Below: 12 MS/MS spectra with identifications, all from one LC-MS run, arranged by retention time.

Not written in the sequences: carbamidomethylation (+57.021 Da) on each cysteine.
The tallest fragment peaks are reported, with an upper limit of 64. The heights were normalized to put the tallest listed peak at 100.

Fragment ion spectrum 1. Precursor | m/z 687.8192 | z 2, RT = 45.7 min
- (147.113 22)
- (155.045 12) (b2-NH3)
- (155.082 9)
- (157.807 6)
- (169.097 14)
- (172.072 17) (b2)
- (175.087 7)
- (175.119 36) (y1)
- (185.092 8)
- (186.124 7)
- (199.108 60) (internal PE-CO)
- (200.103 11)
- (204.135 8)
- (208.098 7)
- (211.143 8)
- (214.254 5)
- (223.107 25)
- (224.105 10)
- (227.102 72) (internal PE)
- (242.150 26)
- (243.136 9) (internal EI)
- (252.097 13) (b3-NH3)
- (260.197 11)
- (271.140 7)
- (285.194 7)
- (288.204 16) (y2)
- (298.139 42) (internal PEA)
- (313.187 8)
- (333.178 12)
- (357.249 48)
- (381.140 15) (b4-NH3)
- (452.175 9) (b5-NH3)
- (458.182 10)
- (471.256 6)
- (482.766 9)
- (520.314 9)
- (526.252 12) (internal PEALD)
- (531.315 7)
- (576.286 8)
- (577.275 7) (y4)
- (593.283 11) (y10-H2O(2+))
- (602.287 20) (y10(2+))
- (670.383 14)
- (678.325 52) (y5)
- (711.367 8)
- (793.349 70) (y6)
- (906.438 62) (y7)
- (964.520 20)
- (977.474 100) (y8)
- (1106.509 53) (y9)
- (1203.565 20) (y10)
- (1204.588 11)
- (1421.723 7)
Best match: GNPEALDTCEIR [0.99]
PTMs: only the fixed ones
Chemical formula: C55H91N17O22S
Precursor mass error: -0.5 ppm
Matched intensity: 66%
Residues the ladder does not order: G1-N2, C9-E10

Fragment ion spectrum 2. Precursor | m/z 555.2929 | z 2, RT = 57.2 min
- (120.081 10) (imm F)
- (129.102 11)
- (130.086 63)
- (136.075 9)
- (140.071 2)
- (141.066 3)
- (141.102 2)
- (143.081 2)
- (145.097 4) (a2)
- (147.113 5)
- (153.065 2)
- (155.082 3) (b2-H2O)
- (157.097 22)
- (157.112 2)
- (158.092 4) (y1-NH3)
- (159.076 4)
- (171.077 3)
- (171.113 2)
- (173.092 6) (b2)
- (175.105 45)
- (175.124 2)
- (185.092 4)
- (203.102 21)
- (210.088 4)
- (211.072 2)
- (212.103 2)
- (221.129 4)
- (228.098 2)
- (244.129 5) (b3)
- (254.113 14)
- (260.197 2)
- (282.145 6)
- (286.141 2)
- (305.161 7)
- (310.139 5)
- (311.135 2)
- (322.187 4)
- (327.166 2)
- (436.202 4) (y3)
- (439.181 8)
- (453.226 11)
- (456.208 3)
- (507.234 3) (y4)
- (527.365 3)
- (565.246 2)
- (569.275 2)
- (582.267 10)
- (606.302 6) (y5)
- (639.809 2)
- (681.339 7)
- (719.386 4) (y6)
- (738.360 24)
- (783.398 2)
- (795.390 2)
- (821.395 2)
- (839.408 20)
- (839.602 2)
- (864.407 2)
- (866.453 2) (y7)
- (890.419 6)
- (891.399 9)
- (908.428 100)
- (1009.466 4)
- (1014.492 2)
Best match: TAAFIVACTR [0.90]
PTMs: only the fixed ones
Chemical formula: C48H80N14O14S
Precursor mass error: +1.2 ppm
Matched intensity: 10%
Residues the ladder does not order: T1-A2, C8-R10

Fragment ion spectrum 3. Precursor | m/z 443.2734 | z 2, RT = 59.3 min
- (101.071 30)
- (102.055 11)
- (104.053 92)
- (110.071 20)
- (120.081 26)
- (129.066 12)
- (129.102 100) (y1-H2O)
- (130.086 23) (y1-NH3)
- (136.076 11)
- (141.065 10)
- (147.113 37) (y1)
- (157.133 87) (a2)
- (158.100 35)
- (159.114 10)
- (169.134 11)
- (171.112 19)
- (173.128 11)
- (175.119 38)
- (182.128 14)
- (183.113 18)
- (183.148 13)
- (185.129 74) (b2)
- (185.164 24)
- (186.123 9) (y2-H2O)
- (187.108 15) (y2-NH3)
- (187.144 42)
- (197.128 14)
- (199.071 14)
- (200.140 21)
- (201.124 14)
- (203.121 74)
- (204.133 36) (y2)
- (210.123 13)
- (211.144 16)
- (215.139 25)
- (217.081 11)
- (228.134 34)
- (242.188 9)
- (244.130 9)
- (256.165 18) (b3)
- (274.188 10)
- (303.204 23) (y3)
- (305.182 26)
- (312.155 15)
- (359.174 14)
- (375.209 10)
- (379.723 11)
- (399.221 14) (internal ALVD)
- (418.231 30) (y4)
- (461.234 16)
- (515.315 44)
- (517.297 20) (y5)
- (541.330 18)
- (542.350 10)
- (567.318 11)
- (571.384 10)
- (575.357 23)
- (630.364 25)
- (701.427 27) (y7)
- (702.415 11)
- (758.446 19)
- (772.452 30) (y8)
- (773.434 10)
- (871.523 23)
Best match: LAALVDVGK [0.99]
PTMs: none
Chemical formula: C40H72N10O12
Precursor mass error: -1.0 ppm
Matched intensity: 35%
Residues the ladder does not order: none

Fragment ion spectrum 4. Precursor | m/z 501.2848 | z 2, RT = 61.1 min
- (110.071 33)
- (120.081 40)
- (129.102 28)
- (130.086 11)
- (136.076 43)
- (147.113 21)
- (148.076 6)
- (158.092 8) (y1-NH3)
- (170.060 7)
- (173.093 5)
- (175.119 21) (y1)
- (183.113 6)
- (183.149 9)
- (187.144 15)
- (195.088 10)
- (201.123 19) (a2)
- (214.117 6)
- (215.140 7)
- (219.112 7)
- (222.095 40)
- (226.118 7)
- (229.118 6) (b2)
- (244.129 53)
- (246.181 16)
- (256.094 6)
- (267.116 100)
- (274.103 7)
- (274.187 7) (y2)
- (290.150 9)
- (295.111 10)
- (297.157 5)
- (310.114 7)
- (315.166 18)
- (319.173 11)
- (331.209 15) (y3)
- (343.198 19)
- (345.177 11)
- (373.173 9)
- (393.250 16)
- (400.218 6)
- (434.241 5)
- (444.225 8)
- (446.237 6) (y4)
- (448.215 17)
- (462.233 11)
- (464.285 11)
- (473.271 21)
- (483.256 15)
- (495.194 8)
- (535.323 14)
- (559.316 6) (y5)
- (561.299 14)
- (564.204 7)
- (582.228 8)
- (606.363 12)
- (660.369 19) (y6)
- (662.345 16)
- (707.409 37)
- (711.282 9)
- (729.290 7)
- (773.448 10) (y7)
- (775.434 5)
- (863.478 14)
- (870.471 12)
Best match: EVITIDGVR [0.90]
PTMs: none
Chemical formula: C43H76N12O15
Precursor mass error: -0.3 ppm
Matched intensity: 12%
Residues the ladder does not order: E1-V2

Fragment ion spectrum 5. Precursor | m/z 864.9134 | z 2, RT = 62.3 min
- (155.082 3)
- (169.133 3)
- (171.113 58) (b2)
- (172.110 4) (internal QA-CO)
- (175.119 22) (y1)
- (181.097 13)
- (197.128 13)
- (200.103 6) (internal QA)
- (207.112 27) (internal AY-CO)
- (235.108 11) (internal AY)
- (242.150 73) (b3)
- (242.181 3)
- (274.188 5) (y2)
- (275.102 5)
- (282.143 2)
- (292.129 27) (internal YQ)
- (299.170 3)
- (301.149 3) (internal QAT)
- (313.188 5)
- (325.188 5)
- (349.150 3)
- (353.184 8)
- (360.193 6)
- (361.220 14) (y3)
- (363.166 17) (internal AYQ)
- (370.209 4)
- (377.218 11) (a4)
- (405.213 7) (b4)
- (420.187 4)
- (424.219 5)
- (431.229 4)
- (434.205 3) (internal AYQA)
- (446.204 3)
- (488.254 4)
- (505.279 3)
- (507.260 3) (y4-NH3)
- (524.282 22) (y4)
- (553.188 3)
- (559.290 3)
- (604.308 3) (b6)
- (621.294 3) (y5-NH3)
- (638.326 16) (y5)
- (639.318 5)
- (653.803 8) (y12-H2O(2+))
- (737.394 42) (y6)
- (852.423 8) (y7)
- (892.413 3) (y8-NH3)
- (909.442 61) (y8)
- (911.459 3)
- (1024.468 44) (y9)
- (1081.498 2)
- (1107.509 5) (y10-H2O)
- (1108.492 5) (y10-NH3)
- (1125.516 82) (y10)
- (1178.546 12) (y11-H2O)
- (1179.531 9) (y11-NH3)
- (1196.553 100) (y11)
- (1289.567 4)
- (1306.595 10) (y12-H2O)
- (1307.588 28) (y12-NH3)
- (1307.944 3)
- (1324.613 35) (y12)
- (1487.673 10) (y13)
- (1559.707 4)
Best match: GLAYQATDGDVNYSVR [0.99]
PTMs: none
Chemical formula: C74H113N21O27
Precursor mass error: +0.4 ppm
Matched intensity: 86%
Residues the ladder does not order: G1-L2

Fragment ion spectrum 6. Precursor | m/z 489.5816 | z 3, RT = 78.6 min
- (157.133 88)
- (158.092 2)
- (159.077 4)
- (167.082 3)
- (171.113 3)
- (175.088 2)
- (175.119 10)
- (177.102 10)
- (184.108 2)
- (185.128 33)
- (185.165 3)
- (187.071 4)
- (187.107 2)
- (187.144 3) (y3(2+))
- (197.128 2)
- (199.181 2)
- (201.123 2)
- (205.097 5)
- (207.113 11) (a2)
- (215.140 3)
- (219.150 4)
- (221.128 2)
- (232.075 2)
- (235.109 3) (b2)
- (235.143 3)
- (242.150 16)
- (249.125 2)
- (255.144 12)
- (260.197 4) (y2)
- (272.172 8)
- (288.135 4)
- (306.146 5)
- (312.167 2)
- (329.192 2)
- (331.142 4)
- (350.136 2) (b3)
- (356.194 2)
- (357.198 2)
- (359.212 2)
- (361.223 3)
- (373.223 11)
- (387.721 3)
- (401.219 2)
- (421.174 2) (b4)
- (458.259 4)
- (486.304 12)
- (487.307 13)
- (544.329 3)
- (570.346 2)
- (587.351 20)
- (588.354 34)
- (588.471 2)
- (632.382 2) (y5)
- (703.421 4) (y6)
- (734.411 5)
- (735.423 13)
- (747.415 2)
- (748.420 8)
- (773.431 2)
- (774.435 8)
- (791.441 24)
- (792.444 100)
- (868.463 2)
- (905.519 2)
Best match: SFDAANSAACVIIK [0.90]
PTMs: only the fixed ones
Chemical formula: C63H103N17O21S
Precursor mass error: -0.4 ppm
Matched intensity: 5%
Residues the ladder does not order: S1-F2, A5-A8, C10-V11, I13-K14
Probably mixed in: ALGFTLTPR, 2+, precursor 488.28. Ions: 175.12: y1, 185.13: b2, 242.15: b3, 272.17: y2, 373.22: y3, 486.30: y4, 587.35: y5, 791.44: y7

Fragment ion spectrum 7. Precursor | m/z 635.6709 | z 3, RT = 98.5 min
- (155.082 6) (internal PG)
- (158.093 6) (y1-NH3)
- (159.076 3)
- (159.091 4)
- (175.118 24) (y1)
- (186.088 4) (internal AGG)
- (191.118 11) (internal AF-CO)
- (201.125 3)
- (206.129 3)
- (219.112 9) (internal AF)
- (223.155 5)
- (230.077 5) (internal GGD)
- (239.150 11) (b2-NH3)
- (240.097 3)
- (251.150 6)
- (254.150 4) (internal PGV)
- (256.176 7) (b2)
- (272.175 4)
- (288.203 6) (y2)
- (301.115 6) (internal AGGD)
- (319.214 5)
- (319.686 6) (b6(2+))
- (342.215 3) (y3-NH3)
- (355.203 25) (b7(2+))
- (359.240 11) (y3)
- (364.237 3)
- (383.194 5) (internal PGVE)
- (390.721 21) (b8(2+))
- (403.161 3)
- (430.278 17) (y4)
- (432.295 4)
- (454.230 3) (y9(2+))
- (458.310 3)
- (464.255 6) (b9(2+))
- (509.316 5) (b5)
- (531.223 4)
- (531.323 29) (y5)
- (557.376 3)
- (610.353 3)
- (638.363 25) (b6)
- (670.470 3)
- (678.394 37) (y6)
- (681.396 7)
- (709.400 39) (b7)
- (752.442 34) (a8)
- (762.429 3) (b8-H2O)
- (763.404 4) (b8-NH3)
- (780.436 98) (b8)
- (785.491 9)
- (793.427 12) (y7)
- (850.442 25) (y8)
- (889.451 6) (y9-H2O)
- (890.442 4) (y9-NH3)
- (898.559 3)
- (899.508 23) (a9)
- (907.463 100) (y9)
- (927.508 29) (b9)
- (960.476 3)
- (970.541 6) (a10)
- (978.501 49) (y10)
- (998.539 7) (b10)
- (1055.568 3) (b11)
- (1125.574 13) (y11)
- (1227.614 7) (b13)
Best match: VRPGVEAAFAGGDFTAALR [0.99]
PTMs: none
Chemical formula: C85H133N25O25
Precursor mass error: +0.2 ppm
Matched intensity: 90%
Residues the ladder does not order: V1-R2, P3-V5

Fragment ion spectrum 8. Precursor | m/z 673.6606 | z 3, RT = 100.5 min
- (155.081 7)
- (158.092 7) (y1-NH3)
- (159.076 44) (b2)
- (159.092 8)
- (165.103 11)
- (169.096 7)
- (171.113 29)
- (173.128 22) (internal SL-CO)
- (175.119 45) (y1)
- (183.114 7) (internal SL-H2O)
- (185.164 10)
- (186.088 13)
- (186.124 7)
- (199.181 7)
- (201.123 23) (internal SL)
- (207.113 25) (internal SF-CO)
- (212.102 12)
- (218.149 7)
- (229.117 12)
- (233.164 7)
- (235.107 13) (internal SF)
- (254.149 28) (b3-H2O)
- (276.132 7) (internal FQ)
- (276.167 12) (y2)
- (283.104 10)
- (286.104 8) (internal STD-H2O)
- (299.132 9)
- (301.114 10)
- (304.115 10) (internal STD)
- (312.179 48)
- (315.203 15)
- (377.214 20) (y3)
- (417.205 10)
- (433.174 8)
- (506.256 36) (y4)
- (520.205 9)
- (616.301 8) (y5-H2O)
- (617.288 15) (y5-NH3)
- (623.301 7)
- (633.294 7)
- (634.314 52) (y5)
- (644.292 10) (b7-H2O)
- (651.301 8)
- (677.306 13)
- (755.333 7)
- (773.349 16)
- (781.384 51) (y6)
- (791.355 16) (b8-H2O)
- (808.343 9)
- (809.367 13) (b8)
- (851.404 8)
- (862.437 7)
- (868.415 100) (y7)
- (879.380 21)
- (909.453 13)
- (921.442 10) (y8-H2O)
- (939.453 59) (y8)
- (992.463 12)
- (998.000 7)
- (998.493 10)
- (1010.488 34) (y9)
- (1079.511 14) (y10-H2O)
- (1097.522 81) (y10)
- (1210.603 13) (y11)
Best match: ASLSTDSFISAASFQETTR [0.99]
PTMs: none
Chemical formula: C86H135N23O33
Precursor mass error: +0.3 ppm
Matched intensity: 66%
Residues the ladder does not order: A1-S2, L3-F8

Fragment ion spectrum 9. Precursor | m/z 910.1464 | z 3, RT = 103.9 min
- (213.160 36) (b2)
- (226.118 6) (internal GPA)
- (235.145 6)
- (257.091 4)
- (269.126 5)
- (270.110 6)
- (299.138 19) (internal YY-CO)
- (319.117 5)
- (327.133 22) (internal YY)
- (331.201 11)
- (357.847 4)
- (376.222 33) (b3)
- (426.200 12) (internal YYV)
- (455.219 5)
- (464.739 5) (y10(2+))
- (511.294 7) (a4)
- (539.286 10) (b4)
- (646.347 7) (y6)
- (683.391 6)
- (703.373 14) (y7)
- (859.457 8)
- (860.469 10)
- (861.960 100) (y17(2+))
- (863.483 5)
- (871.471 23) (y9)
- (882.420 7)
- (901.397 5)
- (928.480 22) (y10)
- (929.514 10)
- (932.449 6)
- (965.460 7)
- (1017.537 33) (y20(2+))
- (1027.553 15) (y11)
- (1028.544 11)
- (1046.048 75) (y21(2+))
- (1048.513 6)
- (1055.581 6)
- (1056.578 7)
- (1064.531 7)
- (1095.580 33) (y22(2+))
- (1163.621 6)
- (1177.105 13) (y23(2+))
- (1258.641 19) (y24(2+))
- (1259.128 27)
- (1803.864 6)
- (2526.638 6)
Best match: VIYYVGPVDPVRDEVVGPAGPTTATR [0.90]
PTMs: none
Chemical formula: C123H194N32O38
Precursor mass error: -2.1 ppm
Matched intensity: 73%
Residues the ladder does not order: V1-I2, P7-D9, P10-V15, P18-A19, P21-R26

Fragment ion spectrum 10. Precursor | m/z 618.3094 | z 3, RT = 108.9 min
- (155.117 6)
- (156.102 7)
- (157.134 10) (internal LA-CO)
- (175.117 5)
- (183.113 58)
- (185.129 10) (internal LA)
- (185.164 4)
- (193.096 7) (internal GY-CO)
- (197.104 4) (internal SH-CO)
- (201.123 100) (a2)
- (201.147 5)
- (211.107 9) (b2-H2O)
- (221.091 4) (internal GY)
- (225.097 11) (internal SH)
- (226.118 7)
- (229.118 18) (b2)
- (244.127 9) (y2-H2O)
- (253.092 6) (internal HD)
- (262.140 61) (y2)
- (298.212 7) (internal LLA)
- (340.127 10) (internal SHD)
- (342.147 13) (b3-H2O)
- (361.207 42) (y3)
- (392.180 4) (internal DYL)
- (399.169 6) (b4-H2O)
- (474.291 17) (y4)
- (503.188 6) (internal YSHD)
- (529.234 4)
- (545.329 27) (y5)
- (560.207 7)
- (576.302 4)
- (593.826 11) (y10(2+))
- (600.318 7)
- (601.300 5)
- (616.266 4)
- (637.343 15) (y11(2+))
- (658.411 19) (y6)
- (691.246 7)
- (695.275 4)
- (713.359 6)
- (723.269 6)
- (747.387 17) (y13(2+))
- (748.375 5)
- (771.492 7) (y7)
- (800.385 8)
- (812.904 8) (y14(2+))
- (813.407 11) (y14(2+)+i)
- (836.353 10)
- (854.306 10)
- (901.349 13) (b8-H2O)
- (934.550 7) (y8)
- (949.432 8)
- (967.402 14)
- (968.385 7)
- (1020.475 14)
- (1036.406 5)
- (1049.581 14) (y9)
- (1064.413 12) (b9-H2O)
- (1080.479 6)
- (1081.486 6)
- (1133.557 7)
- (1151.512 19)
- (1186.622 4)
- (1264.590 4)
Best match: EVMGYSHDYLLAIVDK [0.99]
PTMs: none
Chemical formula: C84H129N19O26S
Precursor mass error: -0.7 ppm
Matched intensity: 65%
Residues the ladder does not order: E1-V2, G4-Y5, D15-K16

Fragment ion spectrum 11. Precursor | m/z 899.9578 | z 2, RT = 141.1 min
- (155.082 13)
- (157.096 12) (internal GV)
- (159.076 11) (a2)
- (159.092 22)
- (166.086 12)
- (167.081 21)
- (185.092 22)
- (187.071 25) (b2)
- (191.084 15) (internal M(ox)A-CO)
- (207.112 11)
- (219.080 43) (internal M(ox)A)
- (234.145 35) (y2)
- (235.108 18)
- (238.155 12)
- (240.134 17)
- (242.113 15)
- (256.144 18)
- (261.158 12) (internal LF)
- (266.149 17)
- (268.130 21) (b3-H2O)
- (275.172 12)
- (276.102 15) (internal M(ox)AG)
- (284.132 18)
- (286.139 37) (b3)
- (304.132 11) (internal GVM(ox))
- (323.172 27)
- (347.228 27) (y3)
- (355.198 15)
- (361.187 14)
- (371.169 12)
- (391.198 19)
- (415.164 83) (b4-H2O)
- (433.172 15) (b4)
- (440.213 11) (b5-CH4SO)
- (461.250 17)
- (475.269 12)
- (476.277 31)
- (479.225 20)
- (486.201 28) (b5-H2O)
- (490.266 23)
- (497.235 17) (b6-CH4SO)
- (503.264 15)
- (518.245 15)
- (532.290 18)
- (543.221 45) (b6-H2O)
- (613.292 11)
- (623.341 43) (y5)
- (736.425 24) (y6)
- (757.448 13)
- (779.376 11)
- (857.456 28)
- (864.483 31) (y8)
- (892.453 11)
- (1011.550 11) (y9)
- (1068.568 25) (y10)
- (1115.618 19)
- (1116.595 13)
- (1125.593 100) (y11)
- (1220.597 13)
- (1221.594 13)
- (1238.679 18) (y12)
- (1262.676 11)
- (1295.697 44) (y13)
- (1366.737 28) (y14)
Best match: EGVM(ox)AGIGGFGALFELSK [0.99]
PTMs: oxidation on M4
Chemical formula: C81H127N19O25S
Precursor mass error: +2.2 ppm
Matched intensity: 56%
Residues the ladder does not order: E1-G2, G11-A12, F14-E15, S17-K18

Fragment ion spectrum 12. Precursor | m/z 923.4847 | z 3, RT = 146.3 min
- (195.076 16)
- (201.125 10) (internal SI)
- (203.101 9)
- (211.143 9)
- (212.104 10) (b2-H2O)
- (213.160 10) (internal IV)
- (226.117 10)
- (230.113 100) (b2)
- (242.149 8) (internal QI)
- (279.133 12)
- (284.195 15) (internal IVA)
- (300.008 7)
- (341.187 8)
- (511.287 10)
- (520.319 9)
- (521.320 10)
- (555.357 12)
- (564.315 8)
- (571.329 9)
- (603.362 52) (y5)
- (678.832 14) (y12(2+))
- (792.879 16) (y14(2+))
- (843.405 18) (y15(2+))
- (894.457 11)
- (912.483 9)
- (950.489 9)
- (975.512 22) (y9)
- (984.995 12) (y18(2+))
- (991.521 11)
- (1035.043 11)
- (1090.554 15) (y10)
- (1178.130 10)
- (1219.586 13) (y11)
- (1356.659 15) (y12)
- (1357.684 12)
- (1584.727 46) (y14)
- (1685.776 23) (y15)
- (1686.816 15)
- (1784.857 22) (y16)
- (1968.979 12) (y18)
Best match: TQITGSIVAIVTPMHEDGSLDFPALR [0.90]
PTMs: none
Chemical formula: C122H198N32O39S
Precursor mass error: +3.9 ppm
Matched intensity: 66%
Residues the ladder does not order: T1-Q2, I3-V8, A9-I10, P13-M14, G18-D21, F22-R26

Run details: Derived from Cupriavidus metallidurans CH34. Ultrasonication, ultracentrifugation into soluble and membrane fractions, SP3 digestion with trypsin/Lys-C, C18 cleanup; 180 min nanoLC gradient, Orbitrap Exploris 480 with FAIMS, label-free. The digesting enzyme was trypsin. Mass spectrometer: Orbitrap Exploris 480. Fragmentation method: HCD.